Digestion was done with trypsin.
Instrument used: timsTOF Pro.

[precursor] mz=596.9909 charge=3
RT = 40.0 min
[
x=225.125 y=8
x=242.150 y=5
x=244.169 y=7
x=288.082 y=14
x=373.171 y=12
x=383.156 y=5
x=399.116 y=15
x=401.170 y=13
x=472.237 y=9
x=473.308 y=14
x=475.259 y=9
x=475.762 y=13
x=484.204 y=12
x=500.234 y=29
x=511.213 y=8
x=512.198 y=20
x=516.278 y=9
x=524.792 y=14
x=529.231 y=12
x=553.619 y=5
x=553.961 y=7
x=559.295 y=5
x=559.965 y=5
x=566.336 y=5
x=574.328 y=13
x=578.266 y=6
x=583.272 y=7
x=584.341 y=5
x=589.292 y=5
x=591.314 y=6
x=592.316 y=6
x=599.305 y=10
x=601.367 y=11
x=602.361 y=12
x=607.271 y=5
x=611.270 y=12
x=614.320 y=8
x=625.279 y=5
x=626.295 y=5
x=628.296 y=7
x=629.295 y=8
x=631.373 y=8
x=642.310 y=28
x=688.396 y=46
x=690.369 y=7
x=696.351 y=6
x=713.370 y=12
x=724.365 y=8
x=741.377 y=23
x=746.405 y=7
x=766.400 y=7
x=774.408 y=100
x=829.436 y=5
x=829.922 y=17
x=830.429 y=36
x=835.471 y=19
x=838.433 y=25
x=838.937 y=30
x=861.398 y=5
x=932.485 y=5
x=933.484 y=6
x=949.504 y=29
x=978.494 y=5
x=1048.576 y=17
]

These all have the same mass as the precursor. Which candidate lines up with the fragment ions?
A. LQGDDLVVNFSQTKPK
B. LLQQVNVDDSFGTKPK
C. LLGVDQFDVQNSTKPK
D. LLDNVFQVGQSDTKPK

A (LQGDDLVVNFSQTKPK).

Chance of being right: 99%
Fragment assignments: 244.169 is y_2+; 473.308 is y_4+; 601.367 is y_5+; 688.396 is y_6+; 835.471 is y_7+; 949.504 is y_8+; 475.259 is y_8++; 1048.576 is y_9+; 524.792 is y_9++; 574.328 is y_10++; 774.408 is y_14++; 838.433 is y_15++; 559.295 is y_15+++; 242.150 is b_2+; 529.231 is b_5+; 642.310 is b_6+; 741.377 is b_7+; 584.341 is y_5-NH3+; 932.485 is y_8-NH3+; 516.278 is y_9-NH3++; 829.436 is y_15-H2O++; 829.922 is y_15-NH3++; 225.125 is b_2-NH3+; 511.213 is b_5-H2O+; 512.198 is b_5-NH3+; 625.279 is b_6-NH3+; 591.314 is precursor-NH3+++; 288.082 is internal GDD; 401.170 is internal GDDL; 838.937 is y_15++ isotope